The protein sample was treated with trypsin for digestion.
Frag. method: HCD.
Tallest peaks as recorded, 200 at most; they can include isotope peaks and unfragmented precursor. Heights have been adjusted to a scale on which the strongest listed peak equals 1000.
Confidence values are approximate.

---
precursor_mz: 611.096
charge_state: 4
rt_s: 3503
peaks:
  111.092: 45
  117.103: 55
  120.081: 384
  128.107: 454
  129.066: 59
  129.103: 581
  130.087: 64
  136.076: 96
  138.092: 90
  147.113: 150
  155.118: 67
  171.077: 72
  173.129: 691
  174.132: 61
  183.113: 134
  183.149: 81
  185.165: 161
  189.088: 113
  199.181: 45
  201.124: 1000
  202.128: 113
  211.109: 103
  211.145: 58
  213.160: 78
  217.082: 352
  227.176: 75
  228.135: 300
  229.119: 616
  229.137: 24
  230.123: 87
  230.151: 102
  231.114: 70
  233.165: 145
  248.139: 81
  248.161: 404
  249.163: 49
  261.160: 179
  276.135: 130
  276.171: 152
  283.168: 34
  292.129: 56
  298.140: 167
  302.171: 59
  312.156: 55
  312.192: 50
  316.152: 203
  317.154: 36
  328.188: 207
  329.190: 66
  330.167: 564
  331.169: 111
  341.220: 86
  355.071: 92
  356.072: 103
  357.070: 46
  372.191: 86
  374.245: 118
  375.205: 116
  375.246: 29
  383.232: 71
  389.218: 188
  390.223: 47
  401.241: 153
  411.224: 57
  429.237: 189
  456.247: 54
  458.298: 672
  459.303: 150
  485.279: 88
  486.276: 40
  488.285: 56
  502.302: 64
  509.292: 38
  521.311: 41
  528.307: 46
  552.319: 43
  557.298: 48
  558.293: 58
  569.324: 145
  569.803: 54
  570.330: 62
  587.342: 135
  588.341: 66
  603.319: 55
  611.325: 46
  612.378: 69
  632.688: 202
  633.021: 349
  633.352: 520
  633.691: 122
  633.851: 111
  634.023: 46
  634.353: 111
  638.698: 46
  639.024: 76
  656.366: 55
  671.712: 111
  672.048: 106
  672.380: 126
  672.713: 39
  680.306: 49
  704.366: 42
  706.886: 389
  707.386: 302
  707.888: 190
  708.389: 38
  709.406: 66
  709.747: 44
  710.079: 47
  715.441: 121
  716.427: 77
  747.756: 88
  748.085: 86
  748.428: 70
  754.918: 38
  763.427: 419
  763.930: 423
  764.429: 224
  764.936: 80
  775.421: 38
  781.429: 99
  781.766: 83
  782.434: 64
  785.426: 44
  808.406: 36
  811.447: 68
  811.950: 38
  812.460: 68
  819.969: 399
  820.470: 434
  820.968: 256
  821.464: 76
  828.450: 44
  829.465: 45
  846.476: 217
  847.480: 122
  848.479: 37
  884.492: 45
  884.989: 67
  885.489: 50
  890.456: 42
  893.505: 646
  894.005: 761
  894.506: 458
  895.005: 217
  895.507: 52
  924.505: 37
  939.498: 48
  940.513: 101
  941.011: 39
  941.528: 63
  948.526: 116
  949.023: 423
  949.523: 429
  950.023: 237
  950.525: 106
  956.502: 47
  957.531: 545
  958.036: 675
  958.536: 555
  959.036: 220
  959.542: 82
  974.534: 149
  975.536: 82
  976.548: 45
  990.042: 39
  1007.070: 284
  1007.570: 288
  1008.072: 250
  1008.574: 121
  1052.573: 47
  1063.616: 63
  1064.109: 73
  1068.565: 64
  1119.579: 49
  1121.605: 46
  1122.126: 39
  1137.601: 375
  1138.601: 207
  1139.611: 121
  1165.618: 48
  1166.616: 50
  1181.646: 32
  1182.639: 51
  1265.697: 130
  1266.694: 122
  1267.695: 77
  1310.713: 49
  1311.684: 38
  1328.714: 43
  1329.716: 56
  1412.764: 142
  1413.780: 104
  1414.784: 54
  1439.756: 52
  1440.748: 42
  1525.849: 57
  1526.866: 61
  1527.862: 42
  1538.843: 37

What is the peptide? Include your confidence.
VTDLVQFLLFKYQMKEPITK
ID confidence: 0.99
Not ruled out: none

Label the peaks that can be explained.
147.113	y1 +K
248.161	y2 +T
458.298	y4 +PI
587.342	y5 +E
715.441	y6 +K
846.476	y7 +M
974.534	y8 +Q
1137.601	y9 +Y
1265.697	y10 +K
633.352	y10++
1412.764	y11 +F
706.886	y11++
1525.849	y12 +L
763.427	y12++
509.292	y12+++
819.969	y13++ +L
893.505	y14++ +F
957.531	y15++ +Q
638.698	y15+++
1007.070	y16++ +V
671.712	y16+++
1063.616	y17++ +L
709.406	y17+++
747.756	y18+++ +D
781.429	y19+++ +T
201.124	b2 +VT
316.152	b3 +D
429.237	b4 +L
528.307	b5 +V
656.366	b6 +Q
129.103	y1-H2O
130.087	y1-NH3
230.151	y2-H2O
754.918	y12-NH3++
884.492	y14-H2O++
884.989	y14-NH3++
948.526	y15-H2O++
949.023	y15-NH3++
183.113	b2-H2O
298.140	b3-H2O
411.224	b4-H2O
785.426	b7-H2O
173.129	a2
401.241	a4
183.149	internal-PI-CO
185.165	internal-LV-CO
189.088	internal-TD-CO
199.181	internal-LL-CO
211.145	internal-PI
213.160	internal-LV
217.082	internal-TD
227.176	internal-LL
228.135	internal-VQ
229.119	internal-DL
233.165	internal-FL-CO
248.139	internal-QF-CO
261.160	internal-FL
276.135	internal-QF
276.171	internal-FK
292.129	internal-YQ
312.156	internal-TDL-H2O
312.192	internal-PIT
328.188	internal-DLV
330.167	internal-TDL
341.220	internal-LVQ
374.245	internal-FLL
375.205	internal-VQF
389.218	internal-QFL
456.247	internal-DLVQ
488.285	internal-LVQF
502.302	internal-QFLL
521.311	internal-FLLF
552.319	internal-LFKY
120.081	imm. F
136.076	imm. Y
174.132	a2 13C
202.128	b2 13C
229.137	internal-VQ 13C
230.123	internal-DL 13C
249.163	y2 13C
317.154	b3 13C
329.190	internal-DLV 13C
331.169	internal-TDL 13C
375.246	internal-FLL 13C
390.223	internal-QFL 13C
459.303	y4 13C
588.341	y5 13C
633.851	y10++ 13C
634.353	y10++ 13C2
672.048	y16+++ 13C
672.380	y16+++ 13C2
672.713	y16+++ 13C3
707.386	y11++ 13C
707.888	y11++ 13C2
708.389	y11++ 13C3
709.747	y17+++ 13C
710.079	y17+++ 13C2
748.085	y18+++ 13C
763.930	y12++ 13C
764.429	y12++ 13C2
764.936	y12++ 13C3
781.766	y19+++ 13C
820.470	y13++ 13C
820.968	y13++ 13C2
821.464	y13++ 13C3
847.480	y7 13C
848.479	y7 13C2
885.489	y14-NH3++ 13C
894.005	y14++ 13C
894.506	y14++ 13C2
895.005	y14++ 13C3
949.523	y15-NH3++ 13C
950.023	y15-NH3++ 13C2
950.525	y15-NH3++ 13C3
958.036	y15++ 13C
958.536	y15++ 13C2
959.036	y15++ 13C3
975.536	y8 13C
976.548	y8 13C2
1007.570	y16++ 13C
1008.072	y16++ 13C2
1008.574	y16++ 13C3
1064.109	y17++ 13C
1138.601	y9 13C
1139.611	y9 13C2
1266.694	y10 13C
1267.695	y10 13C2
1413.780	y11 13C
1414.784	y11 13C2

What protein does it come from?
Melanoma-associated antigen 10 (MAGEA10, P43363), residues 138 to 157.

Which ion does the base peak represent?
m/z 201.124 is identified as b2, representing the first 2 residues (VT), charge 1+.